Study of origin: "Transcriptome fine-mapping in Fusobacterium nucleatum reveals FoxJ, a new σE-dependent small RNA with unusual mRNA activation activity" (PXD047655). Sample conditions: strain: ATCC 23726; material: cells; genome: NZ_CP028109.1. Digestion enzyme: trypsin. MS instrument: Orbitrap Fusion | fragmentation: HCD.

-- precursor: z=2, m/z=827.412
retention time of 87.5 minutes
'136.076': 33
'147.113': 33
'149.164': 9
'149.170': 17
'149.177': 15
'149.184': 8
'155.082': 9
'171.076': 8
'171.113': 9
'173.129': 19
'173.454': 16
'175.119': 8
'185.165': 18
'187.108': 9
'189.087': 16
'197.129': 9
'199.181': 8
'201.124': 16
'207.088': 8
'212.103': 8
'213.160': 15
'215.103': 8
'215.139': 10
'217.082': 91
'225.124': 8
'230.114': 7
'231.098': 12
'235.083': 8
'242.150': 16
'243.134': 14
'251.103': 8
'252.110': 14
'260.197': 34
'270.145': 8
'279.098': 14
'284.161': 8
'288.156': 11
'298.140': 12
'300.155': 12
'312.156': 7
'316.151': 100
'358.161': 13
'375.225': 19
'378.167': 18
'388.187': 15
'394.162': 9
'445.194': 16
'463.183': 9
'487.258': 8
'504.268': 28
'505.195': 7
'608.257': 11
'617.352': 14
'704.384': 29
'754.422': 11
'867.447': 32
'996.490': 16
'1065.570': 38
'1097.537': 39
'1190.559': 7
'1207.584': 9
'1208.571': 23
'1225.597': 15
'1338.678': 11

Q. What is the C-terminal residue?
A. Lysine (K).

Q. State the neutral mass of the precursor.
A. The m/z less the proton mass (1.00728), all multiplied by 2, is 1652.809 Da.

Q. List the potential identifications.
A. TDVLQTEYSIEDIK
Posterior probability: 99%

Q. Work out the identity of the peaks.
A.
y1 +K	147.11
y2 +I	260.20
y3 +D	375.23
y4 +E	504.27
y5 +I	617.35
y6 +S	704.38
y7 +Y	867.45
y8 +E	996.49
y9 +T	1097.54
y10 +Q	1225.60
y11 +L	1338.68
b2 +TD	217.08
b3 +V	316.15
y10-H2O	1207.58
y10-NH3	1208.57
b3-H2O	298.14
a2	189.09
a3	288.16
int SI-CO	173.13
int VL-CO	185.17
int DV-CO	187.11
int SI	201.12
int QT-H2O	212.10
int VL	213.16
int DV	215.10
int IE-CO	215.14
int IE-H2O	225.12
int QT	230.11
int TE	231.10
int LQ	242.15
int IE	243.13
int YS	251.10
int IED	358.16
int TEY	394.16
int SIED	445.19
Imm-Y	136.08